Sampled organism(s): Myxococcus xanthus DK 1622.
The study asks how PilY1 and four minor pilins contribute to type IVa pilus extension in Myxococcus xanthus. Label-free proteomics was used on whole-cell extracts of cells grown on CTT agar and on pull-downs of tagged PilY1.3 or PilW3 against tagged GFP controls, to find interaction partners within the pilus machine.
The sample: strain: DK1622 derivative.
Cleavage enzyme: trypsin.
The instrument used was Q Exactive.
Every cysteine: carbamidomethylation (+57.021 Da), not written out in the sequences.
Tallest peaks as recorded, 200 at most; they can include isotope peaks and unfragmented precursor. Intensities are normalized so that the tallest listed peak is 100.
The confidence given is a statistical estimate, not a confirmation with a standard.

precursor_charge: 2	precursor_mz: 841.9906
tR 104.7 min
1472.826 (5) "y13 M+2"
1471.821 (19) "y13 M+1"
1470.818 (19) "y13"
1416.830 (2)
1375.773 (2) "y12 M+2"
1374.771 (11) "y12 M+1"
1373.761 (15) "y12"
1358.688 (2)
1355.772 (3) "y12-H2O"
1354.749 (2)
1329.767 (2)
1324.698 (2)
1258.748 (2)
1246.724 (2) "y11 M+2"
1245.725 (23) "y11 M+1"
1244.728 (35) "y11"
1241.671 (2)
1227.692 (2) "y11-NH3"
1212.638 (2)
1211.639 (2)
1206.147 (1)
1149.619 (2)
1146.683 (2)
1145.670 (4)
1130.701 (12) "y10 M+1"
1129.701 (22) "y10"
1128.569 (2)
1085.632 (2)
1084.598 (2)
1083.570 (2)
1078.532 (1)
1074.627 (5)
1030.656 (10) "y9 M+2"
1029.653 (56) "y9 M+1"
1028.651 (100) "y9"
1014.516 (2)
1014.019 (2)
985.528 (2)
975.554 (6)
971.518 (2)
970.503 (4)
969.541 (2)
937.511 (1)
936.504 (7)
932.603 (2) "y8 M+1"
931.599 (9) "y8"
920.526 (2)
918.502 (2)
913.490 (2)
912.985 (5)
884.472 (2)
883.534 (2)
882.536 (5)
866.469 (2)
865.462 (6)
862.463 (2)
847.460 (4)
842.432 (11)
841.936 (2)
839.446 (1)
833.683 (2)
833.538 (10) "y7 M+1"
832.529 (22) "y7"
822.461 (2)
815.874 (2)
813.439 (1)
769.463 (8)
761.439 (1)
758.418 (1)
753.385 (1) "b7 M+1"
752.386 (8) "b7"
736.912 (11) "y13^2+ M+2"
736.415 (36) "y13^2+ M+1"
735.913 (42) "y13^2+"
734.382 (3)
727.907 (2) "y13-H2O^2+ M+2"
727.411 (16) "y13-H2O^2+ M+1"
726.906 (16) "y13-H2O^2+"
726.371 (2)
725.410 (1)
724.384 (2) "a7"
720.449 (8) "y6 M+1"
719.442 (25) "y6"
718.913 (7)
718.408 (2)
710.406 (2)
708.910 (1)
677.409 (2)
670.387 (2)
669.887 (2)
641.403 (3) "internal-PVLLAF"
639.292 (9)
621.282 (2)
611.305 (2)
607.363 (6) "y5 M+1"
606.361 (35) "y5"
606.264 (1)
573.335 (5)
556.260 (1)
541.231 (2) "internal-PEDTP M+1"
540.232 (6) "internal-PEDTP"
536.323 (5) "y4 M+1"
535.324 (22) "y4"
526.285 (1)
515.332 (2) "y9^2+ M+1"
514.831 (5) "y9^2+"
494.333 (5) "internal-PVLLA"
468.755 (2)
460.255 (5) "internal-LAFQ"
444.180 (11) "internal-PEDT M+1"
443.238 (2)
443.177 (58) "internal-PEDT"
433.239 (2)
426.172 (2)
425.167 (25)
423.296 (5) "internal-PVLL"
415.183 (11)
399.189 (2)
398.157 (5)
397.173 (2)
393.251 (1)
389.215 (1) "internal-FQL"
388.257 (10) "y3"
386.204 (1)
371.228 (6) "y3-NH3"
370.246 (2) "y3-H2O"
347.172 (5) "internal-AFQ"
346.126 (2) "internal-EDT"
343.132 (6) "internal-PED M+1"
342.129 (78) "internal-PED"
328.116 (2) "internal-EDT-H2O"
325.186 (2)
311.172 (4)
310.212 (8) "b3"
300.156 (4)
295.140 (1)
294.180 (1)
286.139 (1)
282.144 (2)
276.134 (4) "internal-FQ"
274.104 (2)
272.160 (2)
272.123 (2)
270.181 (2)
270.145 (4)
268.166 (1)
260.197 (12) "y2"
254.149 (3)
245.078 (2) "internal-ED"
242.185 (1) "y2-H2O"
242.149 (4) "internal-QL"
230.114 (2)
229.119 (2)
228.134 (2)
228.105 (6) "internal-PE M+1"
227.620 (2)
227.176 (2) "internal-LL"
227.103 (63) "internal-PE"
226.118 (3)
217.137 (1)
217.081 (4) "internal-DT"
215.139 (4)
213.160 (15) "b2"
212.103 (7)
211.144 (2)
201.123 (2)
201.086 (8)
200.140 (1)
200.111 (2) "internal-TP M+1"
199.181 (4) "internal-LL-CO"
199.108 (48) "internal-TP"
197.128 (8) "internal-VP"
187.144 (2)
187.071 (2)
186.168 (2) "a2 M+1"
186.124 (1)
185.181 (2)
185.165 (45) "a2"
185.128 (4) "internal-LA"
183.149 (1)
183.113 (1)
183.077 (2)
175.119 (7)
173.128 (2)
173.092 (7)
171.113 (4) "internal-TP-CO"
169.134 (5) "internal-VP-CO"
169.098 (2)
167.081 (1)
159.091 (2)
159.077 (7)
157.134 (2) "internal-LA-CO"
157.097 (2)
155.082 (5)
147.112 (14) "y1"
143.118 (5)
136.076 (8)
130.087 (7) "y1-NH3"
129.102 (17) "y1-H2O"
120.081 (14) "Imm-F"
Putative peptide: LVPEDTPVLLAFQLK
Certainty: very high, 99%
Molecular formula: C80H131N17O22
Theoretical neutral mass: 1681.9655 Da
Backbone bonds with an ion: 13 of 14
Protein match: Uncharacterized protein (MXAN_0584, Q1DES1)